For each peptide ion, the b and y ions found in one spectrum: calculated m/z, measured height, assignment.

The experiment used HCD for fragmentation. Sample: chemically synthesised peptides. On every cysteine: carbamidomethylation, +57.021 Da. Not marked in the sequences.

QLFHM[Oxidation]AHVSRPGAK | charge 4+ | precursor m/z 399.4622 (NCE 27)
402.88 100% "y11^3"
451.90 95% "y12^3"
357.72 50% "y7^2"
426.25 45% "y8^2"
615.36 41% "y6"
535.28 36% "y10^2"
714.43 27% "y7"
308.18 23% "y6^2"
357.19 23% "y10^3"
461.76 23% "y9^2"
483.58 23% "b13^3"
603.81 23% "y11^2"
147.11 18% "y1"
284.50 14% "y8^3"
372.22 14% "y4"
489.59 9% "y13^3"

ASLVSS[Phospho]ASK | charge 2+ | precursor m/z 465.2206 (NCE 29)
658.28 100% "y6"
559.21 48% "y5"
771.36 45% "y7"
147.11 40% "y1"
159.08 38% "b2"
234.14 15% "y2"
272.16 15% "b3"
305.18 15% "y3"
858.40 15% "y8"
386.19 10% "y7^2"
472.18 7% "y4"

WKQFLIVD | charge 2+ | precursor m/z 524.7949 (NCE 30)
233.11 100% "y2"
816.48 97% "b6"
703.39 59% "b5"
134.04 17% "y1"
352.20 17% "b5^2"
315.18 9% "b2"
862.50 8% "y7"
408.74 7% "b6^2"
590.31 7% "b4"
443.24 5% "b3"
915.55 4% "b7"
346.20 3% "y3"

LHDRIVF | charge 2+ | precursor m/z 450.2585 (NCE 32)
649.37 100% "y5"
393.72 72% "y6^2"
534.34 36% "y4"
251.15 35% "b2"
366.18 11% "b3"
786.43 7% "y6"

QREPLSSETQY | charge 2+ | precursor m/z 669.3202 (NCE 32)
927.45 100% "b8"
624.35 56% "b5"
711.38 42% "b6"
798.41 36% "b7"
1028.50 34% "b9"
414.21 25% "b3"
182.08 23% "y1"
310.14 15% "y2"
285.17 12% "b2"
514.75 12% "b9^2"
411.19 9% "y3"
464.23 9% "b8^2"
1156.56 9% "b10"
399.71 5% "b7^2"
511.26 5% "b4"
356.19 4% "b6^2"
312.68 3% "b5^2"
578.78 3% "b10^2"

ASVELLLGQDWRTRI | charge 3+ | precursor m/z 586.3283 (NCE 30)
750.42 100% "y12^2"
629.36 83% "y10^2"
685.90 76% "y11^2"
572.81 61% "y9^2"
516.27 48% "y8^2"
799.95 31% "y13^2"
366.22 13% "y5^2"
843.47 10% "y14^2"
159.08 9% "b2"
387.19 9% "b4"
132.10 6% "y1"
487.76 5% "y7^2"
500.27 5% "b5"
731.43 4% "y5"
258.14 3% "b3"

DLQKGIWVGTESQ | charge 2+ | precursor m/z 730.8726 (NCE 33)
147.08 100% "y1"
234.11 96% "y2"
655.38 29% "b6"
542.29 19% "b5"
229.12 15% "b2"
841.46 15% "b7"
521.22 13% "y5"
940.53 13% "b8"
620.29 9% "y6"
806.37 7% "y7"
363.15 6% "y3"
997.55 4% "b9"
421.23 3% "b7^2"
1104.57 3% "y10"
464.20 2% "y4"
470.77 2% "b8^2"
1098.59 2% "b10"
1227.64 2% "b11"
1314.67 2% "b12"